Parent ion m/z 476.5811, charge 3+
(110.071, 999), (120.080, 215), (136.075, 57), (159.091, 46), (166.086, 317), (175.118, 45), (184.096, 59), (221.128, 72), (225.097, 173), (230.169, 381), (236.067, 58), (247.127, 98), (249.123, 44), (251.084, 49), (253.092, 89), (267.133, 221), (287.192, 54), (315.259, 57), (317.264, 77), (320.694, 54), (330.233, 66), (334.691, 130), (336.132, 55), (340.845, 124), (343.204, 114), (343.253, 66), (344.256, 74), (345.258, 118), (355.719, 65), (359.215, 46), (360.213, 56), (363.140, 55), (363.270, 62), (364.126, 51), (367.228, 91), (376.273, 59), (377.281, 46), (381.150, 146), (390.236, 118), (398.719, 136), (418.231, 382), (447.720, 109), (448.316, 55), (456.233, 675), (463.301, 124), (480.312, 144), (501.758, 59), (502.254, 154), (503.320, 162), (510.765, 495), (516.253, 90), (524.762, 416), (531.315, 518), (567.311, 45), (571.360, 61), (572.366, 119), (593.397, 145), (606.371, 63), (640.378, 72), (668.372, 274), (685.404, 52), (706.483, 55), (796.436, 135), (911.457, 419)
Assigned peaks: y_1+ +F 166.09; y_2+ +T 267.13; b_1+ +(+229.16)-G 287.19; b_2+ +M 418.23; b_3+ +L 531.32; b_4+ +H 668.37; b_4++ 334.69; b_5+ +Q 796.44; b_5++ 398.72; b_6+ +D 911.46; b_6++ 456.23; b_7++ +H 524.76; y_2-H2O+ 249.12; b_6-NH3++ 447.72; b_7-NH3++ 516.25; a_2+ 390.24; a_3+ 503.32; a_4+ 640.38; internal-DH-CO 225.10; internal-DH 253.09; internal-HQD 381.15; immonium H 110.07; immonium F 120.08; whole tag 230.17
ID: (+229.16)-GMLHQDHITF
Confidence: near certain
Not ruled out: n/a
Mods: a TMT 6/10/11-plex tag on the N-terminus
Chemical formula: C61[13C]4H99N16[15N]O17S
Theoretical neutral mass: 1426.7230 Da
Observed mass: 1426.721 Da
Cleavage: one end was not made by the enzyme
Order taken from the database: none

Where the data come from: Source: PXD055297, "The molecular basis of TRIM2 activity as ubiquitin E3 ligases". The study covers Homo sapiens and Mus musculus. Experimental condition: method: TMT isobaric labelling, high pH reversed-phase fractionation, nanoLC-MS/MS DDA; fraction: fraction 11. Digest: trypsin. The technique used to fragment the peptides was HCD.